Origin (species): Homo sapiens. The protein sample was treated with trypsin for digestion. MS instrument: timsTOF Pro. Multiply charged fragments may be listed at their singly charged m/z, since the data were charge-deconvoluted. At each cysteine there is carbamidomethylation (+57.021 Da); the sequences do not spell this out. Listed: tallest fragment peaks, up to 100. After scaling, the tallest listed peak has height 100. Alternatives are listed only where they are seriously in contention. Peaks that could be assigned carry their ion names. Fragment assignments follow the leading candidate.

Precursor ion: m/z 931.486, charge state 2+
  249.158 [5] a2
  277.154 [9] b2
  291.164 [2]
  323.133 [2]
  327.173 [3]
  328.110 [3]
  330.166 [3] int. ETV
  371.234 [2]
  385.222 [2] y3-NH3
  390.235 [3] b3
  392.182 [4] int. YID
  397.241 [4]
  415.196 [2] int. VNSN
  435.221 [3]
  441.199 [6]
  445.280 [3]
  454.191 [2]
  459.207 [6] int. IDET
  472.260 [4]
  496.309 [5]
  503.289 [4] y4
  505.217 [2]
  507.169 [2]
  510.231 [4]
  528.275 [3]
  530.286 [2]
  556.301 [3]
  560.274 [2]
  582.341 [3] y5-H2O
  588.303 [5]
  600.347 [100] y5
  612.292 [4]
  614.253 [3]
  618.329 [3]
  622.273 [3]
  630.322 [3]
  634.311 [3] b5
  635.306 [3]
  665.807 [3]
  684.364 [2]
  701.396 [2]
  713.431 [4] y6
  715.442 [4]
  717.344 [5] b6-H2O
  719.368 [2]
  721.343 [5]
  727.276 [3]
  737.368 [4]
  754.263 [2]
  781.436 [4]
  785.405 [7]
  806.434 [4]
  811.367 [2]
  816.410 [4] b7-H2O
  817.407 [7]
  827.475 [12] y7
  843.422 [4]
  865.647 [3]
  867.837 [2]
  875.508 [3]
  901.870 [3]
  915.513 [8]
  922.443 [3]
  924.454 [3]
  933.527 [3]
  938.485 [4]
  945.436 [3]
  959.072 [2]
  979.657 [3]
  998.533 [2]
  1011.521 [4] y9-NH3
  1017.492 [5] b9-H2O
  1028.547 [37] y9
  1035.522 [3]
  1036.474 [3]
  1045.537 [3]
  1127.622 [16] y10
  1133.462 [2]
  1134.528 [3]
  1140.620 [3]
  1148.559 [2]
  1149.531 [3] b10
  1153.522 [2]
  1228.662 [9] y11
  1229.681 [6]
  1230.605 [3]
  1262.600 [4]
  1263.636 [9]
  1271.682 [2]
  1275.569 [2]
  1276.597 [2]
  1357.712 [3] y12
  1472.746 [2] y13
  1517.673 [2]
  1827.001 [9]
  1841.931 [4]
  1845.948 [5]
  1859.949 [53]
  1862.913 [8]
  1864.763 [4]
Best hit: LYIDETVNSNIPTNLR, probability 99%
Mods: none; Calculated monoisotopic mass: 1860.9581 Da; From protein: Fibrinogen beta chain (FGB, P02675); Position in protein: 181-196; Peptide ends: one end was not made by the enzyme